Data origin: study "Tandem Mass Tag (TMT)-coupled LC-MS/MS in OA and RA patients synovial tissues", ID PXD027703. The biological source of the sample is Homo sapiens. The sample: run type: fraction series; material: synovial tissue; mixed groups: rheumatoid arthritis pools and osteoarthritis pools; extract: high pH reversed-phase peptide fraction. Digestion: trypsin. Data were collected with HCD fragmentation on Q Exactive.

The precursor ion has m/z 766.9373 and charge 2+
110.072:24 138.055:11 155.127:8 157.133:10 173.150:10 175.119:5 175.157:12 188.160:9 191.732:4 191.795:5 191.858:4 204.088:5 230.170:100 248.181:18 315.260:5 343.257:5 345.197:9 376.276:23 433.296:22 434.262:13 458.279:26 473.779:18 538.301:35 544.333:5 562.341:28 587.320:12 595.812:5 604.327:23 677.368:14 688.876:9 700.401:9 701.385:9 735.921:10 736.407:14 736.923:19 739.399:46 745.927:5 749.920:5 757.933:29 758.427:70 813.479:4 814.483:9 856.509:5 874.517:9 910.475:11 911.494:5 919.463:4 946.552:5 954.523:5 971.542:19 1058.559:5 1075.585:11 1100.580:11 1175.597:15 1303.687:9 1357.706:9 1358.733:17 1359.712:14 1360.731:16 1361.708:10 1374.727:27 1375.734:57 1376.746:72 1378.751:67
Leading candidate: (tmt)-LDELRDEGK(tmt)
Confidence: 0.99
Mods: a TMT 6/10/11-plex tag on the N-terminus and a TMT 6/10/11-plex tag on K9
From protein: Albumin (ALB, P02768)
Observed mass: 1531.860 Da
Order taken from the database: none
Peak labels: y1 at 376.276 | y2 at 433.296 | y3 at 562.341 | y4 at 677.368 | y6 at 946.552 | y6^2 at 473.779 | y7 at 1075.585 | y7^2 at 538.301 | y8^2 at 595.812 | b1 at 343.257 | b2 at 458.279 | b3 at 587.320 | b4 at 700.401 | b5 at 856.509 | b6 at 971.542 | b7 at 1100.580 | y3-H2O at 544.333 | y7-NH3 at 1058.559 | b6-NH3 at 954.523 | a1 at 315.260 | precursor-H2O^2 at 757.933 | precursor-NH3^2 at 758.427 | cleaved tag at 230.170